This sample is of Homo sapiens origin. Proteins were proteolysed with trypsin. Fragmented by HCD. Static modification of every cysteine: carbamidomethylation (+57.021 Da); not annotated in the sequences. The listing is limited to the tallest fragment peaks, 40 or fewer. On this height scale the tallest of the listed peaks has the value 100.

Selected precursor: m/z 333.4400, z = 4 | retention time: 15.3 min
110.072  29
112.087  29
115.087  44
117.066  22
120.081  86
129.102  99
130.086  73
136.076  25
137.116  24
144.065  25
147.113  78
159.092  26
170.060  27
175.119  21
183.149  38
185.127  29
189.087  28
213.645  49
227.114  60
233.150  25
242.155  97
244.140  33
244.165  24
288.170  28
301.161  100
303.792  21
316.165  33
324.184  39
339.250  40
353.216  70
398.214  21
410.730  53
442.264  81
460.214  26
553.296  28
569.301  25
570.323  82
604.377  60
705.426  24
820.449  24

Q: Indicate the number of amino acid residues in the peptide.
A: The peptide is 12 residues long.

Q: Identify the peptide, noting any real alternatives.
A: {"GSRPIDTSRLTK": 0.99}

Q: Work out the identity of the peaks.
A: 112.087 -> R-NH3 immonium; 117.066 -> a2; 129.102 -> y1-H2O; 130.086 -> y1-NH3; 147.113 -> y1; 301.161 -> b3; 353.216 -> y6++; 398.214 -> b4; 410.730 -> y7++; 460.214 -> internal DTSR; 604.377 -> y5; 705.426 -> y6; 820.449 -> y7